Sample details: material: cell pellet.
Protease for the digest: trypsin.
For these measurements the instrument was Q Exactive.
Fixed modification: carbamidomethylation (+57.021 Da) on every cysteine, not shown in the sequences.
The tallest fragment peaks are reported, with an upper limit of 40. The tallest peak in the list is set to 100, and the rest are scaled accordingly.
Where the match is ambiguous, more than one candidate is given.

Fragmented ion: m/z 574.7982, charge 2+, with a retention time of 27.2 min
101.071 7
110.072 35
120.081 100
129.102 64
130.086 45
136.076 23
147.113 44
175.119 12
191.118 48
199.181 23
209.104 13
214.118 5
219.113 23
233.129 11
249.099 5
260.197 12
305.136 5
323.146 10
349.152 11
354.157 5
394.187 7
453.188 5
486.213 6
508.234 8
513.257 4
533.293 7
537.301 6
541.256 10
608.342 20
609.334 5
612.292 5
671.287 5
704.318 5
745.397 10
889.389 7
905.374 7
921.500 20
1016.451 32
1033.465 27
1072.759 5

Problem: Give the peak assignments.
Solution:
101.07 → immonium Q
110.07 → immonium H
120.08 → immonium F
129.10 → y(1)-H2O+
130.09 → y(1)-NH3+
136.08 → immonium Y
147.11 → y(1)+
191.12 → a(2)+
209.10 → internal-HA
219.11 → b(2)+
260.20 → y(2)+
323.15 → internal-GQH
349.15 → internal-AYN
394.19 → internal-GQHA
486.21 → internal-HAYN
513.26 → a(5)+
537.30 → y(4)+
541.26 → b(5)+
608.34 → y(5)+
612.29 → b(6)+
745.40 → y(6)+
889.39 → b(8)+

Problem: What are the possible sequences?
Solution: AFGQHAYNLK
Match confidence: 0.99

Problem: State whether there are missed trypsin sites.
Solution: The peptide contains none.

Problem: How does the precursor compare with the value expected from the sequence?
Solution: The calculated m/z equals 574.7960; accordingly, the error equals +3.8 ppm.

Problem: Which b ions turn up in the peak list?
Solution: b2, b5, b6 and b8.

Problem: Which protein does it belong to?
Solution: 3-oxoacyl-[acyl-carrier-protein] synthase 2 (HMPREF9195_00445, A0AA87NNG3, Treponema medium), residues 322 to 331.